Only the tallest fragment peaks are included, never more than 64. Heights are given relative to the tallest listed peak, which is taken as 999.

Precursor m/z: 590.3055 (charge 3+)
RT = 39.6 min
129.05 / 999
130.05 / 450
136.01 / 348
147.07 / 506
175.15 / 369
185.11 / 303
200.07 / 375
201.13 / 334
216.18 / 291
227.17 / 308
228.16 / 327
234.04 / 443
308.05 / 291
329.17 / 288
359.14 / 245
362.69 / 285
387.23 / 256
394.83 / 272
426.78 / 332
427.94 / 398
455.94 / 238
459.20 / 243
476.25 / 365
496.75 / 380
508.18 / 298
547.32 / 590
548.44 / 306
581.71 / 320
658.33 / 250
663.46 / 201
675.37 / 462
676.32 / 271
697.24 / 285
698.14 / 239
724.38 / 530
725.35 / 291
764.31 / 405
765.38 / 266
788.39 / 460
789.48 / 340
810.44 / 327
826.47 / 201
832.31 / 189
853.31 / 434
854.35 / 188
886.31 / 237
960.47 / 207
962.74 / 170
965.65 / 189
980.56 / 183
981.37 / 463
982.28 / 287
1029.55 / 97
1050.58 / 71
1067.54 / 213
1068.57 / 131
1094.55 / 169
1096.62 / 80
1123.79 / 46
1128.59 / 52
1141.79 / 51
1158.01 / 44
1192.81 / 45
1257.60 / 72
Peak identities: y1 at 147.07, y2 at 234.04, y5 at 547.32, y6 at 675.37, y7 at 788.39, y7++ at 394.83, y8++ at 459.20, b3 at 308.05, b5 at 508.18, b7 at 724.38, b7++ at 362.69, b8 at 853.31, b9 at 981.37, b10 at 1094.55, y1-H2O at 129.05, y2-H2O at 216.18, y3-H2O at 329.17, y6-NH3 at 658.33, b7 isotope at 725.35, b8 isotope at 854.35, b9 isotope at 982.28
Candidates, best first:
1) LGHAETDEQLQSIISK, 99%
Modifications: none; Formula: C75H125N21O28; Theoretical neutral mass: 1767.9003 Da; Explained intensity: 44%; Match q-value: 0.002; Source protein: LOC100037132 protein (ecpas.L, A2RV60); Position in protein: 25-40; Organism: Xenopus laevis

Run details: Sample from Xenopus laevis. Sample details: material: egg extract; extract: biotinylated H3.3 N-terminal tail peptide pull-down, streptavidin beads. The digesting enzyme was trypsin. MS/MS on Orbitrap Fusion, fragmentation by HCD. Fragments were measured at unit resolution, so match them within 0.5 m/z.